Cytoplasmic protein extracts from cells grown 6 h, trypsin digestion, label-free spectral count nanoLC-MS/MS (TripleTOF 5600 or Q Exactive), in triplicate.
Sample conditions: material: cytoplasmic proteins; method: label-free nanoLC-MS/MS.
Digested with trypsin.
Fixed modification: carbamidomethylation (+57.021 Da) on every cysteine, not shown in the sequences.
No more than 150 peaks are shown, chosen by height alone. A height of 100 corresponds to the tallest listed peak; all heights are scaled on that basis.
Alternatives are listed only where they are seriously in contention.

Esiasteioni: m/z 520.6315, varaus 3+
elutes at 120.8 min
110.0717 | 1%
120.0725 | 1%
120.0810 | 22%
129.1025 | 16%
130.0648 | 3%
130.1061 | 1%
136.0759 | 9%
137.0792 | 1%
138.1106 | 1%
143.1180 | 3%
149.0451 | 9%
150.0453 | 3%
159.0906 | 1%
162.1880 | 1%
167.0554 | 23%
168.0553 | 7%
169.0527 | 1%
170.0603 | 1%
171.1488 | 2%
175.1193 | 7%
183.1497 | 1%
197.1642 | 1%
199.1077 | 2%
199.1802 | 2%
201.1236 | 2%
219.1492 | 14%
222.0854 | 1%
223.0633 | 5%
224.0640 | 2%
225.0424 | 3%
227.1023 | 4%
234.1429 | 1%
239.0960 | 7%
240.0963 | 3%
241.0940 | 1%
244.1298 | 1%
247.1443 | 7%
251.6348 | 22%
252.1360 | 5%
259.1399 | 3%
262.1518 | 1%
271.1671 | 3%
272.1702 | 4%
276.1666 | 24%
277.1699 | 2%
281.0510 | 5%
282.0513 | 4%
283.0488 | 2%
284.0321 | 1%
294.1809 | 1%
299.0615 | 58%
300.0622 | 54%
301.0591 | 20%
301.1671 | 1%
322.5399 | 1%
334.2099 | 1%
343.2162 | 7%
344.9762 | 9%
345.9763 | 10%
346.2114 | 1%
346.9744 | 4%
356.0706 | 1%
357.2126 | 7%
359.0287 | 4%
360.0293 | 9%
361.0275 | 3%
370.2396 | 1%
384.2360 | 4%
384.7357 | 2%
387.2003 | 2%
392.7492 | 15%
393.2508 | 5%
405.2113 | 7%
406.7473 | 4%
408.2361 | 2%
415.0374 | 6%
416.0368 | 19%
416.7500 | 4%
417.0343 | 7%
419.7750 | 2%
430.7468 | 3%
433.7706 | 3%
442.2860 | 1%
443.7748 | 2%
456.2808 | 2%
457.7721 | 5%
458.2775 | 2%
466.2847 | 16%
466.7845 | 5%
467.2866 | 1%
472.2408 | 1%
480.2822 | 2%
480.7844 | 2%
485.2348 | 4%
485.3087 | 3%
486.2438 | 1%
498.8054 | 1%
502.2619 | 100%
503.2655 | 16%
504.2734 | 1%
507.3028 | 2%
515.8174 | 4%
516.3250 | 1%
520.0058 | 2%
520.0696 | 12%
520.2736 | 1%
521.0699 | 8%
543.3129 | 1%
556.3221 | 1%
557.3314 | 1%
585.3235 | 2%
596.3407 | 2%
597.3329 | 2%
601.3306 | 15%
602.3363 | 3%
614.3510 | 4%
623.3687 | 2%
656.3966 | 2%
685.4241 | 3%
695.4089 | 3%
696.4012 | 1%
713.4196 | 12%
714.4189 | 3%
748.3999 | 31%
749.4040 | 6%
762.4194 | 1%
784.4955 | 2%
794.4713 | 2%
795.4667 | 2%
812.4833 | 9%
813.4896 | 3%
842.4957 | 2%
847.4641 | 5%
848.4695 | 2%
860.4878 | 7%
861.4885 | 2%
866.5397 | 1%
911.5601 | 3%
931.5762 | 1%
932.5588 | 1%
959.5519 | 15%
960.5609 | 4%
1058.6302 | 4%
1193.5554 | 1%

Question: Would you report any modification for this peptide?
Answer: No reportable modification.

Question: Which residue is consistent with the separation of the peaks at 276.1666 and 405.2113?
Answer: The residue matching the gap of 129.0447 is glutamate (E), residue mass 129.0426.

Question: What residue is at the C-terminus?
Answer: Arginine, written R.

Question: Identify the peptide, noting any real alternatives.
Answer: KLDKEVVFVPETR (99%)

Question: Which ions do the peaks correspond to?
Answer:
175.1193  y1
276.1666  y2
405.2113  y3
502.2619  y4
251.6348  y4^2
601.3306  y5
301.1671  y5^2
748.3999  y6
847.4641  y7
357.2126  b3
485.3087  b4
614.3510  b5
713.4196  b6
812.4833  b7
406.7473  b7^2
959.5519  b8
480.2822  b8^2
1058.6302  b9
259.1399  y2-NH3
387.2003  y3-H2O
485.2348  y4-NH3
596.3407  b5-H2O
695.4089  b6-H2O
794.4713  b7-H2O
685.4241  a6
784.4955  a7
199.1077  int. PE-CO
219.1492  int. VF-CO
227.1023  int. PE
244.1298  int. DK
247.1443  int. VF
346.2114  int. VVF
456.2808  int. KEVV
472.2408  int. DKEV
120.0810  F immonium
252.1360  y4^2 13C
277.1699  y2 13C
480.7844  b8^2 13C
503.2655  y4 13C
504.2734  y4 13C2
602.3363  y5 13C
714.4189  b6 13C
749.4040  y6 13C
813.4896  b7 13C
848.4695  y7 13C
960.5609  b8 13C